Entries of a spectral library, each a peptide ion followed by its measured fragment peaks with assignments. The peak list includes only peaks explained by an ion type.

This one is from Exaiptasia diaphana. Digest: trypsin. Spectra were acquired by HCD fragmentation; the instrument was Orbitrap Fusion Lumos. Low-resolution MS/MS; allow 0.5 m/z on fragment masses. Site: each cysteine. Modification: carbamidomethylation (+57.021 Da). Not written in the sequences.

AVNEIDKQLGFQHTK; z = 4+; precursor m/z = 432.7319
120.15 Th / 605 = Imm-F
129.15 Th / 777 = y1-H2O
143.14 Th / 999 = a2
147.15 Th / 376 = y1
171.17 Th / 305 = b2
248.19 Th / 185 = y2
385.30 Th / 230 = y3
495.33 Th / 123 = y4-H2O
496.33 Th / 158 = y4-NH3
513.42 Th / 151 = y4
601.50 Th / 222 = y10 2+
658.07 Th / 197 = y11 2+
660.41 Th / 144 = y5
699.44 Th / 116 = y6-H2O
717.47 Th / 428 = y6
718.46 Th / 234 = y6 isotope
722.60 Th / 155 = y12 2+
830.49 Th / 253 = y7
Assignment confidence: confident

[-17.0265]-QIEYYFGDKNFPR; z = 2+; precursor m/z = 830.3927
120.27 Th / 567 = Imm-F
136.19 Th / 999 = Imm-Y
175.18 Th / 294 = y1
197.26 Th / 223 = a2
225.20 Th / 199 = b2
272.29 Th / 194 = y2
326.26 Th / 134 = a3
354.25 Th / 451 = b3
419.33 Th / 124 = y3
517.28 Th / 397 = b4
533.37 Th / 125 = y4
572.51 Th / 323 = y9 2+
661.44 Th / 362 = y5
718.49 Th / 127 = y11 2+
776.45 Th / 143 = y6
821.61 Th / 180 = parent-H2O 2+
833.52 Th / 607 = y7
834.47 Th / 318 = y7 isotope
980.55 Th / 782 = y8
981.56 Th / 529 = y8 isotope
1143.60 Th / 352 = y9
Assignment confidence: confident

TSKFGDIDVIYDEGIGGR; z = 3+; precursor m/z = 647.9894
120.15 Th / 408 = Imm-F
136.10 Th / 963 = Imm-Y
157.17 Th / 139 = y1-H2O
159.13 Th / 152 = b3 2+
171.10 Th / 163 = b2-H2O
175.17 Th / 309 = y1
215.22 Th / 517 = y2-NH3
289.23 Th / 322 = y3
402.25 Th / 179 = y4
442.30 Th / 164 = y5-NH3
459.35 Th / 446 = y5
460.29 Th / 171 = y5 isotope
464.31 Th / 150 = b4
588.41 Th / 522 = y6
589.41 Th / 187 = y6 isotope
620.43 Th / 153 = b11 2+
636.47 Th / 200 = b6
703.46 Th / 641 = y7
704.40 Th / 245 = y7 isotope
749.49 Th / 187 = b7
864.48 Th / 588 = b8
865.49 Th / 292 = b8 isotope
866.49 Th / 999 = y8
867.51 Th / 374 = y8 isotope
963.54 Th / 337 = b9
964.56 Th / 226 = b9 isotope
979.58 Th / 288 = y9
Assignment confidence: confident

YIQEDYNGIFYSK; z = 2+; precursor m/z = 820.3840
120.14 Th / 291 = Imm-F
129.09 Th / 410 = y1-H2O
147.12 Th / 208 = y1
216.15 Th / 112 = y2-H2O
234.16 Th / 316 = y2
249.17 Th / 999 = a2
277.24 Th / 207 = b2
397.25 Th / 313 = y3
398.25 Th / 106 = y3 isotope
405.25 Th / 107 = b3
544.38 Th / 549 = y4
545.33 Th / 220 = y4 isotope
657.35 Th / 137 = y5
673.57 Th / 433 = y11-H2O 2+
714.43 Th / 255 = y6
715.39 Th / 128 = y6 isotope
811.66 Th / 158 = parent-H2O 2+
828.45 Th / 238 = y7
829.41 Th / 102 = y7 isotope
991.55 Th / 161 = y8
992.61 Th / 118 = y8 isotope
1106.57 Th / 280 = y9
1107.57 Th / 139 = y9 isotope
1235.59 Th / 277 = y10
1236.57 Th / 261 = y10 isotope
1346.68 Th / 143 = y11-NH3
1363.67 Th / 132 = y11
Assignment confidence: confident

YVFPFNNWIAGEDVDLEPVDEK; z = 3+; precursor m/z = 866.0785
120.08 Th / 493 = Imm-F
129.17 Th / 154 = y1-H2O
130.11 Th / 184 = y1-NH3
136.09 Th / 261 = Imm-Y
147.09 Th / 179 = y1
159.10 Th / 363 = Imm-W
235.20 Th / 305 = a2
263.20 Th / 302 = b2
276.26 Th / 157 = y2
373.19 Th / 166 = y3-H2O
391.28 Th / 170 = y3
569.34 Th / 179 = y5-H2O
587.36 Th / 999 = y5
588.41 Th / 475 = y5 isotope
655.53 Th / 115 = b11 2+
716.37 Th / 273 = y6
717.39 Th / 149 = y6 isotope
740.45 Th / 112 = a6
768.46 Th / 127 = b6
829.54 Th / 257 = y7
830.47 Th / 145 = y7 isotope
882.45 Th / 170 = b7
926.47 Th / 130 = y8-H2O
944.51 Th / 522 = y8
945.52 Th / 234 = y8 isotope
1043.61 Th / 185 = y9
1044.60 Th / 113 = y9 isotope
1051.53 Th / 153 = b8-NH3
1052.61 Th / 110 = b8-NH3 isotope
1068.45 Th / 198 = b8
1069.57 Th / 129 = b8 isotope
1158.65 Th / 164 = y10
1164.65 Th / 239 = b9-NH3
Assignment confidence: confident

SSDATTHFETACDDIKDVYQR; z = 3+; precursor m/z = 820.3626
120.07 Th / 189 = Imm-F
136.12 Th / 233 = Imm-Y
147.18 Th / 274 = a2
175.15 Th / 595 = y1 or b2
272.12 Th / 364 = b3-H2O
286.18 Th / 184 = y2-NH3
290.15 Th / 295 = b3
303.24 Th / 159 = y2
361.23 Th / 219 = b4
466.27 Th / 333 = y3
539.43 Th / 154 = b10 2+
565.43 Th / 536 = y4
566.32 Th / 235 = y4 isotope
656.43 Th / 285 = y10 2+
680.41 Th / 999 = y5
681.39 Th / 391 = y5 isotope
700.37 Th / 245 = b7
742.61 Th / 207 = y12 2+
791.50 Th / 229 = y6-NH3 or y20 3+
808.55 Th / 913 = y6
809.52 Th / 384 = y6 isotope
847.47 Th / 260 = b8
880.41 Th / 258 = y14 2+
921.59 Th / 283 = y7
922.60 Th / 188 = y7 isotope
949.16 Th / 602 = y15 2+
976.41 Th / 402 = b9
977.48 Th / 208 = b9 isotope
999.81 Th / 315 = y16 2+
1036.58 Th / 249 = y8
1037.67 Th / 200 = y8 isotope
1148.56 Th / 235 = b11
1151.58 Th / 284 = y9
1152.53 Th / 216 = y9 isotope
Assignment confidence: confident